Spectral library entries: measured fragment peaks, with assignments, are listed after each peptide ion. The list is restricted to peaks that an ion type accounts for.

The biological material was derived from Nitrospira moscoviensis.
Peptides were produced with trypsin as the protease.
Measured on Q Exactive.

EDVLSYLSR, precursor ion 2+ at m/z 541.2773
84.04 | 15 [immonium E-H2O]
86.10 | 100 [immonium L/I]
102.06 | 12 [a1+]
136.08 | 12 [immonium Y]
175.12 | 12 [y1+]
227.06 | 11 [b2-H2O+]
245.08 | 23 [b2+]
344.14 | 7 [b3+]
538.30 | 11 [y4+]
625.32 | 32 [y5+]
738.40 | 20 [y6+]
Confidence: firm, 99%